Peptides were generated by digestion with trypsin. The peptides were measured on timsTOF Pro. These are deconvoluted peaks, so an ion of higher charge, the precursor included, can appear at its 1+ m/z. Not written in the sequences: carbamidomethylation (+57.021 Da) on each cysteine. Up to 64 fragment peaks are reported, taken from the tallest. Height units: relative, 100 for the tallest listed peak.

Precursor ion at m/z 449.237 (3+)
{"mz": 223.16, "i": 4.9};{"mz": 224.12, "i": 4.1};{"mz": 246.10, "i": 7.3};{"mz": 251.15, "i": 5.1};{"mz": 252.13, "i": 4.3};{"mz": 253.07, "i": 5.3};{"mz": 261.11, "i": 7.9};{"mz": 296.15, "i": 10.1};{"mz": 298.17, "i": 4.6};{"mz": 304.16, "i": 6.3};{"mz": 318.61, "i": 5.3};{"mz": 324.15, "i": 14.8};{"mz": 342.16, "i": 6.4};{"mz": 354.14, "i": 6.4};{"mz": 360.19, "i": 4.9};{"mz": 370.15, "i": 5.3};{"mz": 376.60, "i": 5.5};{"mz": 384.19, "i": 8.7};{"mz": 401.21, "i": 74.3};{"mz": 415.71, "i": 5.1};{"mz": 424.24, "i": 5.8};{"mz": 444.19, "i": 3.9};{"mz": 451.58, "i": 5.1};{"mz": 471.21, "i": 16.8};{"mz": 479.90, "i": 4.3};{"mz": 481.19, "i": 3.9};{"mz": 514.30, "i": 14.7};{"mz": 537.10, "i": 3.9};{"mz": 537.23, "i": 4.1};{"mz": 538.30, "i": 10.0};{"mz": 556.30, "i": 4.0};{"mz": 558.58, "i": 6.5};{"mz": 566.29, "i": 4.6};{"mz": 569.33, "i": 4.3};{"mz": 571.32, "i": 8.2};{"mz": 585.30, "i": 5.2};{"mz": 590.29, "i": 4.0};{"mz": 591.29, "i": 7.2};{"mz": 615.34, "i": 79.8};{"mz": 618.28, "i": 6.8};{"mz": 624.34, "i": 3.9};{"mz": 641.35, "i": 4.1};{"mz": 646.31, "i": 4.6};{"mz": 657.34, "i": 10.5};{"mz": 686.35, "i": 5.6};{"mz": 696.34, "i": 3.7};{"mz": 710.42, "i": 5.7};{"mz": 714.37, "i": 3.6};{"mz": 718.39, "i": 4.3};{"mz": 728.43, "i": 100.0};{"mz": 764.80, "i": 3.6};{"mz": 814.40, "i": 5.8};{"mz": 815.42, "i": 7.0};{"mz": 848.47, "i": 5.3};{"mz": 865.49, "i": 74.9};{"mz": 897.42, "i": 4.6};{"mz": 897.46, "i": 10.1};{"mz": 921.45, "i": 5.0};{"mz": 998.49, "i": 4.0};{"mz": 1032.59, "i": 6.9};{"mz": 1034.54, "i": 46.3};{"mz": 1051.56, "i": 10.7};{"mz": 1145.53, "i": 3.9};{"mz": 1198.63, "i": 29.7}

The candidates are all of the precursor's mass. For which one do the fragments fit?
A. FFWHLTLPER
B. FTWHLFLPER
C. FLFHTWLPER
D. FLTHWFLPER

FFWHLTLPER, candidate A.

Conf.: 0.99
Assignments: y2 (304.16), y3 (401.21), y4 (514.30), y5 (615.34), y6 (728.43), y7 (865.49), y8 (1051.56), y9 (1198.63), b4 (618.28), y3-NH3 (384.19), y6-H2O (710.42), y7-H2O 2+ (424.24), y8-NH3 (1034.54), b6-H2O (814.40), a4 (590.29), int(HL-CO) (223.16), int(HL) (251.15), int(WH-CO) (296.15), int(WH) (324.15), int(FWH) (471.21)